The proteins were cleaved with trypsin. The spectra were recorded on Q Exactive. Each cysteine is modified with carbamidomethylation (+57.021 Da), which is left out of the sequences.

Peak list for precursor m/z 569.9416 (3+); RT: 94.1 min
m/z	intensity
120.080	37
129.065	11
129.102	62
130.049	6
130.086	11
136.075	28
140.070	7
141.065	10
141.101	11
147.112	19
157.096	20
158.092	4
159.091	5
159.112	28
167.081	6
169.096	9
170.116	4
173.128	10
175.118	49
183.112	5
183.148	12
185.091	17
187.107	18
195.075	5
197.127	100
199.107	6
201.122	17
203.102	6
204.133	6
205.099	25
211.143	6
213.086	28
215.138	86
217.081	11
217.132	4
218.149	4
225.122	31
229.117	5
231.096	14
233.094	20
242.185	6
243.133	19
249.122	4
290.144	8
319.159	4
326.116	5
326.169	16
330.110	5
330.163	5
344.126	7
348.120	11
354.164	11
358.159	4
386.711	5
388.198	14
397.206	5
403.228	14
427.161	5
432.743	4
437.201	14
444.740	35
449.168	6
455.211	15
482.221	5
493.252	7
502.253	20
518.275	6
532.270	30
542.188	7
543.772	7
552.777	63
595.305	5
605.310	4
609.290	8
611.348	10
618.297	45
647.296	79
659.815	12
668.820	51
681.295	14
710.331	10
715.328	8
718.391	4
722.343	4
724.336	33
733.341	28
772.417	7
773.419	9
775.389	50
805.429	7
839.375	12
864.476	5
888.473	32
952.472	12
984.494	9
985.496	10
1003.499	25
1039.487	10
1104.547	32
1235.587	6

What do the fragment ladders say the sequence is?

The precursor at m/z 569.9416, charge 3+, has a neutral mass of 1706.803 Da.

y ladder (C-terminus first), start = water + proton (19.018):
y1 175.118: +156.100 = R
y2 290.144: +115.026 = D
y3 403.228: +113.084 = L/I
y4 532.270: +129.042 = E
y5 647.296: +115.026 = D
y6 775.389: +128.093 = K
y7 888.473: +113.084 = L/I
y8 1003.499: +115.026 = D
y9 1104.547: +101.048 = T
y10 1235.587: +131.040 = M
Between the last y ion and the whole peptide (MH+): 472.22 = unidentified residues

These steps get as far as [472.22]MTDLKDELDR, leaving the gaps open. L = Leu or Ile.

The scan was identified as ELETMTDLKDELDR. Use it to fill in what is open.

472.22 = ELET (calculated 472.217)
The whole peptide comes to 1706.803 Da, against 1706.803 measured.

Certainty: 0.99
Marked peaks:
y1-NH3: 158.092
y1: 175.118
int. DL-CO: 201.122
int. ET-CO: 203.102
int. TM-CO: 205.099
int. ET-H2O: 213.086
a2: 215.138
int. TD: 217.081
b2-H2O: 225.122
int. DL: 229.117
int. ET: 231.096
int. TM: 233.094
int. LK: 242.185
b2: 243.133
y2: 290.144
int. MTD-H2O: 330.110
int. TDL: 330.163
int. MTD: 348.120
b3-H2O: 354.164
int. DEL: 358.159
y6++: 388.198
y3: 403.228
y7++: 444.740
int. TMTD: 449.168
b4-H2O: 455.211
y8-H2O++: 493.252
y8++: 502.253
y4: 532.270
y9-H2O++: 543.772
y9++: 552.777
y10-H2O++: 609.290
y10++: 618.297
y5: 647.296
y11-H2O++: 659.815
y11++: 668.820
y12-H2O++: 724.336
y12++: 733.341
y6: 775.389
y7: 888.473
y8-H2O: 985.496
y8: 1003.499
y9: 1104.547
y10: 1235.587